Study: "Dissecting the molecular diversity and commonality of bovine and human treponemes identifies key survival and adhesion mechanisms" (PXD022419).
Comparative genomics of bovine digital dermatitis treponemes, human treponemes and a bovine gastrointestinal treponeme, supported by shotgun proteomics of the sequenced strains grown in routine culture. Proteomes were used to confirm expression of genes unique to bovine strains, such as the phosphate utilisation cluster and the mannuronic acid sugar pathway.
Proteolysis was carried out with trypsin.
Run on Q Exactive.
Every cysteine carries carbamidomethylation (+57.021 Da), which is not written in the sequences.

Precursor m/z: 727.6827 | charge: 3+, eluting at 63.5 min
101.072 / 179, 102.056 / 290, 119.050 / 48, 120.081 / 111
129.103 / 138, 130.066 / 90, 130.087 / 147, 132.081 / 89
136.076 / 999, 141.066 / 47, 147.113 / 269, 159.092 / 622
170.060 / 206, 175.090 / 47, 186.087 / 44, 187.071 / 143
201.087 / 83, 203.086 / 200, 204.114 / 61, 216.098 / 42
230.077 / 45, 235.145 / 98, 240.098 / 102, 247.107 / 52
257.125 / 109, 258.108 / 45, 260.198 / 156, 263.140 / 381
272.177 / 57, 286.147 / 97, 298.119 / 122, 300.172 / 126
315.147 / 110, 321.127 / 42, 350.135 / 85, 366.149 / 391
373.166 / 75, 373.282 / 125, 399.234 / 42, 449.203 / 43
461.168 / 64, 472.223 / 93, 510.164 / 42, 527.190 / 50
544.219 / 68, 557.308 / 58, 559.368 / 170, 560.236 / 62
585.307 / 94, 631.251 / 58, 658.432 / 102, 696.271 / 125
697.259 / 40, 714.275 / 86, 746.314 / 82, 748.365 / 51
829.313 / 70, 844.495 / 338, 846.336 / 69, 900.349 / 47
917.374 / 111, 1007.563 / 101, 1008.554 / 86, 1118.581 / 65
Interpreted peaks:
147.113 y1 +K
260.198 y2 +I
373.282 y3 +L
559.368 y4 +W
658.432 y5 +V
844.495 y7 +GE
1007.563 y8 +Y
315.147 b2 +WQ
544.219 b4 +ND
631.251 b5 +S
846.336 b7 +TN
917.374 b8 +A
129.103 y1-H2O
130.087 y1-NH3
1118.581 y9-NH3
298.119 b2-NH3
527.190 b4-NH3
829.313 b7-NH3
900.349 b8-NH3
186.087 int. NA
187.071 int. GE
201.087 int. AE
216.098 int. TN
230.077 int. ND
240.098 int. EQ-H2O
258.108 int. EQ
272.177 int. WL-CO
300.172 int. WL
350.135 int. YGE
449.203 int. YGEV
472.223 int. GEVW
101.072 immonium Q
102.056 immonium E
136.076 immonium Y
159.092 immonium W
ID: WQNDSTNAEQYGEVWLIK (very high, 99%)
Mods: none
Elemental formula: C98H141N25O32
Monoisotopic mass: 2180.0174 Da
Precursor error: +4.0 ppm
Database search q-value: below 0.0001
Order taken from the database: W1-Q2, N3-D4, T6-N7, E9-Q10, G12-E13